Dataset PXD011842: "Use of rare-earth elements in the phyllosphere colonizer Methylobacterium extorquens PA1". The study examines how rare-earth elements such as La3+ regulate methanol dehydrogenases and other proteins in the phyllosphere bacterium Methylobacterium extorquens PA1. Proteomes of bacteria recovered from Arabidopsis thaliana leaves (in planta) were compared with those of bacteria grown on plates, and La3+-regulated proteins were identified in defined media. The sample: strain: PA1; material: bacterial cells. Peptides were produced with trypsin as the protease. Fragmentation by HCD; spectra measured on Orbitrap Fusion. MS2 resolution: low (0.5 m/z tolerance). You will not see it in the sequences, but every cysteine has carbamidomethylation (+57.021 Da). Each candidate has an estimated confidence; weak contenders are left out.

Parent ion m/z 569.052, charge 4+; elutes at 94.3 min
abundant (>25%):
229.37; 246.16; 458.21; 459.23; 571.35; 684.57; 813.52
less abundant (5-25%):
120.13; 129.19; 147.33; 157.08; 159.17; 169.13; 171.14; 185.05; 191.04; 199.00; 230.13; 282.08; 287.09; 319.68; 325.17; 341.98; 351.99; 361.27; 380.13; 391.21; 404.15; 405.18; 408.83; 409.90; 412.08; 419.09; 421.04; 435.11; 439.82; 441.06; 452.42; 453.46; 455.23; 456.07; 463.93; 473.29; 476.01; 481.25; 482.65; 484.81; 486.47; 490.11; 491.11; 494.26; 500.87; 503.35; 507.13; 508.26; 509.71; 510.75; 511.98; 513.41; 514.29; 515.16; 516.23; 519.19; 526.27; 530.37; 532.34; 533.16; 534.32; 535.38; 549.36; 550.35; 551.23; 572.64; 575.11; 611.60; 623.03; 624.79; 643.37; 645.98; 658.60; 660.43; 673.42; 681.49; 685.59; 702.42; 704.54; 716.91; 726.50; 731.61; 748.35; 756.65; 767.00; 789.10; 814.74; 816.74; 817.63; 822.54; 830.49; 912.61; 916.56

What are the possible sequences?
AKEELMQFDGLVVEILPDAR
How sure: near certain

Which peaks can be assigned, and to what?
imm. F (120.13), y2 (246.16), y3 (361.27), y4 or b4 (458.21), y5 or b5 (571.35), b12 2+ (681.49), y6 (684.57), y6 13C (685.59), b6 (702.42), y7 (813.52), b7 (830.49), y8 (912.61)

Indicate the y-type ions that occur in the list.
y2, y3, y6, y7 and y8.

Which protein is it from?
Translation initiation factor IF-1 (infA, A0A1S1P2X5), residues 2 to 21.

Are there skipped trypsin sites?
Number missed: 1, directly after K2.